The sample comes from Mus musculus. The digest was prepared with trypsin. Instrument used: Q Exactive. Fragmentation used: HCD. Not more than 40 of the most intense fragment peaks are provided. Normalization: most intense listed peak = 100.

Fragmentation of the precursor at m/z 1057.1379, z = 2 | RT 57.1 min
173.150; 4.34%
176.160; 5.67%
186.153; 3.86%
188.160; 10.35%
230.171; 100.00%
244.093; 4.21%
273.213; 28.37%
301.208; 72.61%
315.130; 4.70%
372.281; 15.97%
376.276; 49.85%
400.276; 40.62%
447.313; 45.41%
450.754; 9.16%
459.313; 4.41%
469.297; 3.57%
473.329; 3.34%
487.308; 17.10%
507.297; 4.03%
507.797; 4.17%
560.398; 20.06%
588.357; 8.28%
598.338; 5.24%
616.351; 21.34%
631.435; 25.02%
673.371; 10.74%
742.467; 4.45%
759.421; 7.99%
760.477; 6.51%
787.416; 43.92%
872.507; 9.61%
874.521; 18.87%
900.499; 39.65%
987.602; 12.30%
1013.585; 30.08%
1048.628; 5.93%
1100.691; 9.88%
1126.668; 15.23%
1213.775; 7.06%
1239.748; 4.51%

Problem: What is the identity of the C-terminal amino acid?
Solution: Lysine, K.

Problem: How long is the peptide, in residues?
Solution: Residues: 16.

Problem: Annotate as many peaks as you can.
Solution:
y1 376.276
y2 447.313
y3 560.398
y4 631.435
y5 760.477
y6 874.521
y7 987.602
y8 1100.691
y9 1213.775
b1 301.208
b2 400.276
b3 487.308
b4 616.351
b5 673.371
b6 787.416
b7 900.499
b8 1013.585
b9 1126.668
b10 1239.748
y5-H2O 742.467
b3-H2O 469.297
b4-H2O 598.338
a1 273.213
a2 372.281
a3 459.313
a4 588.357
a6 759.421
a7 872.507
prec-NH3++ 1048.628
int(NE) 244.093
int(NEA) 315.130
cleaved tag 230.171

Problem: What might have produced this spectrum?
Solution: (tmt)-AVSEGNLLLLNEALAK(tmt) (99%)

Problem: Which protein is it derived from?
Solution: PCI domain-containing protein 2 (Pcid2, Q8BFV2), residues 285 to 300.

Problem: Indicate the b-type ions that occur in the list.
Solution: b1, b2, b3, b4, b5, b6, b7, b8, b9 and b10.

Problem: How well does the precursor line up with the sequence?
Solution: From the calculated m/z, 1057.1353, an error of +2.5 ppm follows.

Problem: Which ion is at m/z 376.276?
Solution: The peak at m/z 376.276 is y1: the last residue (K), charge 1+.